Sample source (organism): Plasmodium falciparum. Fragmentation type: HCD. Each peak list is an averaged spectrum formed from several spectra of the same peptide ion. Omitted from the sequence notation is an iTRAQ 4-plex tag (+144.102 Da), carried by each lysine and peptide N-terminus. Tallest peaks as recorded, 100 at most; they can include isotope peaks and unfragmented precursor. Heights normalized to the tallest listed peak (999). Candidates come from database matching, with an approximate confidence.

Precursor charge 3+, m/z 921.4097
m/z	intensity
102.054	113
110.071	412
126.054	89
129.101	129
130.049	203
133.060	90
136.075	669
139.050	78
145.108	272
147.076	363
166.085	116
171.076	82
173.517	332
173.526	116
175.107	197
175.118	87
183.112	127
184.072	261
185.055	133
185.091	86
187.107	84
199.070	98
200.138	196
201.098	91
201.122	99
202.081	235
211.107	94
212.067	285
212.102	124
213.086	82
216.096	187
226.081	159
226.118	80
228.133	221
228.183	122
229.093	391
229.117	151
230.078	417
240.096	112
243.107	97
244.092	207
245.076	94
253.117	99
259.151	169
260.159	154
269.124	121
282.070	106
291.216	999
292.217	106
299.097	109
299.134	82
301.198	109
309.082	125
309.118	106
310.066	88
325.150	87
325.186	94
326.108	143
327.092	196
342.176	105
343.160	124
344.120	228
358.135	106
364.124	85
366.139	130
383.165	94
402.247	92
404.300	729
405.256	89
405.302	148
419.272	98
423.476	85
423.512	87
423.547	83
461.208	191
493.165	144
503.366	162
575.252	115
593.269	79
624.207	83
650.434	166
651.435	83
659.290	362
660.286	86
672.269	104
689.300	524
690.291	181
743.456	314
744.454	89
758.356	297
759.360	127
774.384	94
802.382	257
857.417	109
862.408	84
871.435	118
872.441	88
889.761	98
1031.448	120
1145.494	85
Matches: {"NSDNNINDNINS[+79.9663]NDDNDFVLK": 0.99}
Modifications: phosphorylation on S12 | Explained intensity: 28% | Bond coverage: 11 of 20
Ions assigned:
145.108 → cleaved tag
259.151 → b1
291.216 → y1
292.217 → y1 iso1
342.176 → internal NNI
343.160 → internal IND
344.120 → internal DNN
404.300 → y2
405.302 → y2 iso1
461.208 → b3
503.366 → y3
575.252 → b4
650.434 → y4
651.435 → y4 iso1
672.269 → b5-NH3
689.300 → b5
774.384 → a6
802.382 → b6
1031.448 → b8
1145.494 → b9